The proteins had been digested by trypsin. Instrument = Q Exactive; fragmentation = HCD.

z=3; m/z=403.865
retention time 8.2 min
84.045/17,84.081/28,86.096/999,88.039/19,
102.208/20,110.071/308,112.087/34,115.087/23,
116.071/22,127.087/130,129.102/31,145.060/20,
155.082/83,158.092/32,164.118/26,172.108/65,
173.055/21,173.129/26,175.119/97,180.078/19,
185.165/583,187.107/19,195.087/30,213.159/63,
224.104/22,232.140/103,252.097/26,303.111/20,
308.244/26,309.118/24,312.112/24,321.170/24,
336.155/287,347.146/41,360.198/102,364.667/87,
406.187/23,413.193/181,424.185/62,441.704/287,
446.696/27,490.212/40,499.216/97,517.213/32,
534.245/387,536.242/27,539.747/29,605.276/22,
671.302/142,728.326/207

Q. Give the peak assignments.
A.
y1 +R: 175.12
y2 +G: 232.14
y3 +Q: 360.20
y4 +C[Propionamide]: 534.25
y5 +H: 671.30
y5++: 336.16
y6 +G: 728.33
y6++: 364.67
y7++ +P: 413.19
y8++ +G: 441.70
y9++ +D: 499.22
b2 +LV: 213.16
y1-NH3: 158.09
y4-NH3: 517.21
y9-H2O++: 490.21
y10-H2O++: 539.75
a2: 185.17
int. GP-CO: 127.09
int. DG-CO: 145.06
int. GP: 155.08
int. DG: 173.06
int. GH: 195.09
int. C[Propionamide]Q: 303.11
int. HC[Propionamide]: 312.11
imm Q-NH3: 84.05
imm L/I: 86.10
imm D: 88.04
imm H: 110.07
imm R-NH3: 112.09

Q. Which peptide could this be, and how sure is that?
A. LVDGPGHC[Propionamide]QGR 90%